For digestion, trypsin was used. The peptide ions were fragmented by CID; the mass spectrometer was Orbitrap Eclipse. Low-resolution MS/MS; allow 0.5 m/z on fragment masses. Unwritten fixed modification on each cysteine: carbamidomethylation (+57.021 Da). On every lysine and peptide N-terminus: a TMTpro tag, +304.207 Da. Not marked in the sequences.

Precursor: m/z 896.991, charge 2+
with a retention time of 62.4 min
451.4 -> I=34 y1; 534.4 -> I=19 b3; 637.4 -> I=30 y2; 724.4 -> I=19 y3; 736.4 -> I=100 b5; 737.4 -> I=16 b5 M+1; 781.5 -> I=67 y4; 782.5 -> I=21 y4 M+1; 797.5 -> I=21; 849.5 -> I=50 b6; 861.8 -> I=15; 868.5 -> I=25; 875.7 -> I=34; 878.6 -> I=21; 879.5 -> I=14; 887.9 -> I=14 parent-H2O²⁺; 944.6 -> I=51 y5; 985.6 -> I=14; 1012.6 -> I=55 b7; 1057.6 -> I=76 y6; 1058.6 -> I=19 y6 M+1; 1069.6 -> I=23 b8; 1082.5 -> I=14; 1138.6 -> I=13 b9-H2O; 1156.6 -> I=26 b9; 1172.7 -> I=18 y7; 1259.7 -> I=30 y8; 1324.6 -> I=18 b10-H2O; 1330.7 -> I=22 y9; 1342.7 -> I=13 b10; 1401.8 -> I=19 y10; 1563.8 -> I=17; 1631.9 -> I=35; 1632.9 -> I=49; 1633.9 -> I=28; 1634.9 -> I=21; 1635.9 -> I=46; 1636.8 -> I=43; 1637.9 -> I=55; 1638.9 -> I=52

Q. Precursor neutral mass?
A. With 1.00728 as the proton mass, (m/z − 1.00728) × 2 = 1791.967 Da.

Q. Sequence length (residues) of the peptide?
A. Its length is 11 residues.

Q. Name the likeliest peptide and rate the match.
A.
  SAASDLYGSWK - 99%

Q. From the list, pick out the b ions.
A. b3, b5, b6, b7, b8, b9 and b10.

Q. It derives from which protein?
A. Visual pigment-like receptor peropsin (RRH, O14718), residues 82 to 92.